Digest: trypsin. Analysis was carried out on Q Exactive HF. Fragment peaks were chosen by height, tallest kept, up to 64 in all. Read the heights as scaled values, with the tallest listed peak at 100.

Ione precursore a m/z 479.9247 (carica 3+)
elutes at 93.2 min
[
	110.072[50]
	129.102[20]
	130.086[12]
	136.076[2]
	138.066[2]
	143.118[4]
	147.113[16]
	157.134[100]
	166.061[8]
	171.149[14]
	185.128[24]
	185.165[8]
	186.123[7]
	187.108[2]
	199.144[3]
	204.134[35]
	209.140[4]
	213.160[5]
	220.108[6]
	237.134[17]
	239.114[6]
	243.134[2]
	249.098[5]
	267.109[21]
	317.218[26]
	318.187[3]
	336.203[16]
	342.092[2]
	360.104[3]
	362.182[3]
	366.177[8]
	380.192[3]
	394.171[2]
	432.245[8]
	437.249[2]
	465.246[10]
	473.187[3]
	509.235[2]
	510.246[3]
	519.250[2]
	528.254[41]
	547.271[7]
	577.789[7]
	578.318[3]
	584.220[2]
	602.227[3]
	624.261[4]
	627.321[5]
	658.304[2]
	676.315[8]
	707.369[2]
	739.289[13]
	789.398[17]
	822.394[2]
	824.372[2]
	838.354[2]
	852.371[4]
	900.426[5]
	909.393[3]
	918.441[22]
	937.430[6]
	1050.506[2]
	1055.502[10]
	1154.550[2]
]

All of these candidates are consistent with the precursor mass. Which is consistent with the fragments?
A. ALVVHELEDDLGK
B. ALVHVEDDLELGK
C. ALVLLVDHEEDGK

A.

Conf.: 99%
Assigned peaks:
110.072 immonium H
129.102 y1-H2O
130.086 y1-NH3
147.113 y1
157.134 a2
171.149 int VV-CO
185.128 b2
185.165 int LV-CO
186.123 y2-H2O
187.108 y2-NH3
199.144 int VV
204.134 y2
209.140 int VH-CO
213.160 int LV
237.134 int VH
239.114 int HE-CO
243.134 int EL
249.098 int HE-H2O
267.109 int HE
317.218 y3
336.203 int VVH
342.092 int EDD-H2O
360.104 int EDD
362.182 int HEL-H2O
366.177 int VHE
380.192 int HEL
432.245 y4
437.249 b8-H2O(2+)
465.246 int VVHE
473.187 int LEDD
509.235 int HELE
519.250 y9-H2O(2+)
528.254 y9(2+)
547.271 y5
577.789 y10(2+)
627.321 y11(2+)
658.304 y6-H2O
676.315 y6
789.398 y7
900.426 y8-H2O
918.441 y8
1055.502 y9